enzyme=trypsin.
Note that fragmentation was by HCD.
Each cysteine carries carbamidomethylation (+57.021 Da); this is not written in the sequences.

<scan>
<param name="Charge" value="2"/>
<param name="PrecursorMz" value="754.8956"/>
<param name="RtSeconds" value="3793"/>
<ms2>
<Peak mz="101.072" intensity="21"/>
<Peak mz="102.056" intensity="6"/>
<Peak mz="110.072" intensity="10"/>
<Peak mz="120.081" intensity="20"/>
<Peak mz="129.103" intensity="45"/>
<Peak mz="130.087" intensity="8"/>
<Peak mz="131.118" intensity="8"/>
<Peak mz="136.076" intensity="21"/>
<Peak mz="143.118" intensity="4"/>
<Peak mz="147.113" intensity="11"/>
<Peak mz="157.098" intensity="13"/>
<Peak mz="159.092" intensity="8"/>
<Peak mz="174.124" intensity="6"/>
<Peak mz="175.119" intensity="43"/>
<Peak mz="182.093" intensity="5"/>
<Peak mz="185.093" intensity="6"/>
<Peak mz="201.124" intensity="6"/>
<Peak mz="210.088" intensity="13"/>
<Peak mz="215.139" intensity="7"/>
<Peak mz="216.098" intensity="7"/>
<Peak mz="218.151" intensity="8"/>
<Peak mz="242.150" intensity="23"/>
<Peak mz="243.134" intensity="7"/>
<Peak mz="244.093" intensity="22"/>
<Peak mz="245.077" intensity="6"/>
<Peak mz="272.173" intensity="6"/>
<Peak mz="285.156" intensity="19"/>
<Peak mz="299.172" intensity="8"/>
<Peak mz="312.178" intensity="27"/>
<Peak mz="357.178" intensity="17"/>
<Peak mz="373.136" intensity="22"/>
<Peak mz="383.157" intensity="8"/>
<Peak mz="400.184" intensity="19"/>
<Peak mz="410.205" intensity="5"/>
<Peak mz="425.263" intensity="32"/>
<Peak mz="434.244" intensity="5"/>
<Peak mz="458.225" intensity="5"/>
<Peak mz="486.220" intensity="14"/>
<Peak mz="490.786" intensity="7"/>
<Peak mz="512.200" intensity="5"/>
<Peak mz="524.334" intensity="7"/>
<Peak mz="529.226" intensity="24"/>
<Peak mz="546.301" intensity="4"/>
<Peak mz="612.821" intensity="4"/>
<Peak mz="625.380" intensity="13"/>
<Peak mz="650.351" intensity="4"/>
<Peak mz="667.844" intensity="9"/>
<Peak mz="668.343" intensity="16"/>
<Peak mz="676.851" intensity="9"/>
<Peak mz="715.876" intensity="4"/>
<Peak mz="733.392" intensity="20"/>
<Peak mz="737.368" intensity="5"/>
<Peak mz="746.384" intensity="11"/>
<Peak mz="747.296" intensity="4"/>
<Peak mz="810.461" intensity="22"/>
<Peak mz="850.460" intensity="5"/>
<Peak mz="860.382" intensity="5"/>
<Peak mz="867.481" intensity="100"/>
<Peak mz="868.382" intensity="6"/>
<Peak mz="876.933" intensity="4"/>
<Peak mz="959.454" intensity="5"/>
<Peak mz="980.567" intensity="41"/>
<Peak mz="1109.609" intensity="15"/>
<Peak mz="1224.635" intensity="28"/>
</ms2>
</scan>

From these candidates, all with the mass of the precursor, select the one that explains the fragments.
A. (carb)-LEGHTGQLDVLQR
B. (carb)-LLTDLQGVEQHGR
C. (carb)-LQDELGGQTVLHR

Option C, (carb)-LQDELGGQTVLHR.

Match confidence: firm, 99%
Matched peaks: 101.072 -> imm Q, 102.056 -> imm E, 110.072 -> imm H, 129.103 -> a1, 157.098 -> b1, 175.119 -> y1, 201.124 -> TV internal, 215.139 -> EL-CO internal, 216.098 -> QD-CO internal, 243.134 -> EL internal, 244.093 -> QD internal, 245.077 -> DE internal, 285.156 -> b2, 312.178 -> y2, 357.178 -> ELGG internal, 373.136 -> QDE internal, 383.157 -> b3-NH3, 400.184 -> b3, 425.263 -> y3, 434.244 -> y8 2+, 486.220 -> QDEL internal, 490.786 -> y9 2+, 512.200 -> b4-NH3, 524.334 -> y4, 529.226 -> b4, 546.301 -> y10-H2O 2+, 612.821 -> y11 2+, 625.380 -> y5, 667.844 -> b12 2+, 668.343 -> y12-NH3 2+, 676.851 -> y12 2+, 746.384 -> precursor-NH3 2+, 810.461 -> y7, 850.460 -> y8-NH3, 867.481 -> y8, 980.567 -> y9, 1109.609 -> y10, 1224.635 -> y11